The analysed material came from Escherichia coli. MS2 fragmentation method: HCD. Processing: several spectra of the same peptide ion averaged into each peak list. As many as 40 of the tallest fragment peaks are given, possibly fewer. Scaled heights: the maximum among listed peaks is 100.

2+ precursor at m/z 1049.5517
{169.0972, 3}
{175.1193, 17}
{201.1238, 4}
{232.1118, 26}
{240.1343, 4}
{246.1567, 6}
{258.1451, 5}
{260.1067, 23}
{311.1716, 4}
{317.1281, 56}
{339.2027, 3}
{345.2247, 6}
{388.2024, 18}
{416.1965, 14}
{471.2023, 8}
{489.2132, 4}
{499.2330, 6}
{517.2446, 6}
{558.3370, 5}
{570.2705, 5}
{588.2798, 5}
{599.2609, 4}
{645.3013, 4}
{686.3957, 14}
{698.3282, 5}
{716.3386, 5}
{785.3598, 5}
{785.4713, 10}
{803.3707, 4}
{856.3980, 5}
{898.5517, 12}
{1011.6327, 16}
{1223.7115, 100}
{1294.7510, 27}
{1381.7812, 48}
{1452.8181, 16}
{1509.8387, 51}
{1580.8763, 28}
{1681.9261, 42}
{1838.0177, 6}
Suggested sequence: C[+57.0215]VGVTAGASAPDILVQN[+0.9840]VVAR, probability 0.85; or C[+57.0215]VGVTAGASAPDILVQ[+0.9840]NVVAR, probability 0.15
Mods: carbamidomethylation on C1 and deamidation on N17; Share of listed intensity explained: 36%; Cleavages seen: 11 of 20; From protein: 4-hydroxy-3-methylbut-2-enyl diphosphate reductase (ispH, P62623)
Peak annotations for the first candidate: [(175.1193, "y1"), (246.1567, "y2"), (345.2247, "y3"), (260.1067, "b2"), (317.1281, "b3"), (416.1965, "b4"), (517.2446, "b5"), (588.2798, "b6"), (645.3013, "b7"), (716.3386, "b8"), (803.3707, "b9"), (499.2330, "b5-H2O"), (570.2705, "b6-H2O"), (698.3282, "b8-H2O"), (785.3598, "b9-H2O"), (856.3980, "b10-H2O"), (232.1118, "a2"), (388.2024, "a4"), (240.1343, "internal GVT-H2O"), (258.1451, "internal GVT")]